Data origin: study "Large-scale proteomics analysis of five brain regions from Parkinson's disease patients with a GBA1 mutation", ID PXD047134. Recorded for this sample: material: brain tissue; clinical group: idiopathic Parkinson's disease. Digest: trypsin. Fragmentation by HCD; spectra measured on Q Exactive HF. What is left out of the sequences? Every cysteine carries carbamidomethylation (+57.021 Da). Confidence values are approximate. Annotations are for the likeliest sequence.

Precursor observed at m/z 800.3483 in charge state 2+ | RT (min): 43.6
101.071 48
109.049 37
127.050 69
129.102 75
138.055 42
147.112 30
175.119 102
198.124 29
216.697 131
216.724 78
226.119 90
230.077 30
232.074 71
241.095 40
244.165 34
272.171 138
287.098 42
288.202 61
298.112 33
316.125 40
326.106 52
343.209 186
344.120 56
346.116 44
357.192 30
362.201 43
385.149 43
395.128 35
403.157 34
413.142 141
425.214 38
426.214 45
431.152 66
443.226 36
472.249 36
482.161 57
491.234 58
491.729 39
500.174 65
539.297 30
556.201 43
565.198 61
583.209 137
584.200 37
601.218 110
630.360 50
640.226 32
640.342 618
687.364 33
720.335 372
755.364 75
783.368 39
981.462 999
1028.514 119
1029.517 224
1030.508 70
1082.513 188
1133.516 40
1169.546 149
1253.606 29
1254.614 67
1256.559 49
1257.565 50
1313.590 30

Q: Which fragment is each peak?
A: y1 = 175.12 | y2 = 272.17 | y3 = 343.21 | y4 = 472.25 | y6 = 640.34 | y7 = 755.36 | y9 = 981.46 | y9++ = 491.23 | y10 = 1082.51 | y11 = 1169.55 | y13 = 1313.59 | b3 = 230.08 | b4 = 287.10 | b5 = 344.12 | b6 = 431.15 | b5-H2O = 326.11 | b6-H2O = 413.14 | b7-H2O = 500.17 | b8-H2O = 601.22 | a5 = 316.13 | a6 = 403.16

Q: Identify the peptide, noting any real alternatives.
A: DGGGGSSTPEDPAEAPR
Probability: 99%

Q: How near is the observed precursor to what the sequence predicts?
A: Using the theoretical m/z of 800.3477, one obtains an error of +0.7 ppm.

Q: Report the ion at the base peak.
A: m/z 981.462 is labelled y9, which refers to the last 9 residues (PEDPAEAPR), charge 1+.

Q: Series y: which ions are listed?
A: y1, y2, y3, y4, y6, y7, y9, y10, y11 and y13.